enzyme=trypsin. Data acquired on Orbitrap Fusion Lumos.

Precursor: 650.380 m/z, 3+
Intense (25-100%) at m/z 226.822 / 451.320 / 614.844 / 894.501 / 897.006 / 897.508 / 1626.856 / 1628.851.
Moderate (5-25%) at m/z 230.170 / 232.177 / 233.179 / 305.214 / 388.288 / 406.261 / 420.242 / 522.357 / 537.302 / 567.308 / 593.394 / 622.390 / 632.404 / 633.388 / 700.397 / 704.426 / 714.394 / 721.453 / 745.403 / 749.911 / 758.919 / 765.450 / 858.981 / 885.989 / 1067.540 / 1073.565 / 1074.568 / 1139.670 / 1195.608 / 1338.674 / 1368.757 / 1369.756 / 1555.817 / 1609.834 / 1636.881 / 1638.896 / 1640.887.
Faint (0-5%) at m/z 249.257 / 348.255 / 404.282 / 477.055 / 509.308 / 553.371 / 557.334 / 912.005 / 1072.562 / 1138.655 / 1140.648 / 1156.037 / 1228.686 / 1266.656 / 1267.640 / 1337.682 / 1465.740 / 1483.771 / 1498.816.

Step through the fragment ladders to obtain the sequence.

The precursor is at m/z 650.380, its charge is 3+, and its neutral mass is 1948.118 Da.

y ions read from the C-terminal end; the starting point is water plus a proton (19.018):
y1 451.320: +432.302 = K(+304.21)
y2 522.357: +71.037 = A
y3 593.394: +71.037 = A
y4 721.453: +128.059 = Q
From the last y ion to the whole peptide (MH+): 1227.67 = a gap, left open

b-ion series, N-terminus onward, starting at 1.007 (a proton):
b1 420.242: +419.235 = D with the terminal +304.21
b2 567.308: +147.066 = F
b? 1228.686: +661.378 = a gap, left open
b? 1498.816: +270.130 = a gap (could be N + R, in either order)
(MH+ - H2O) less the final b ion: 432.30 = K(+304.21)

Together the steps give [TMTpro]-DF<gap 661.378>QAAK[TMTpro], with each open stretch written as its mass.

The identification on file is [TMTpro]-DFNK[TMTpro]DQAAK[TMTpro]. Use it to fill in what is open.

NK[TMTpro]D accounts for the 661.378 gap (calc. 661.372).
Its calculated mass is 1948.120 Da, and the precursor gives 1948.118.

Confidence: 99%
Annotation: 305.21 [tag ion], 420.24 [b1], 451.32 [y1], 522.36 [y2], 557.33 [b4^2], 567.31 [b2], 593.39 [y3], 614.84 [b5^2], 704.43 [y4-NH3], 714.39 [b7^2], 721.45 [y4], 749.91 [b8^2], 765.45 [y8^2], 1228.69 [b5], 1498.82 [b8]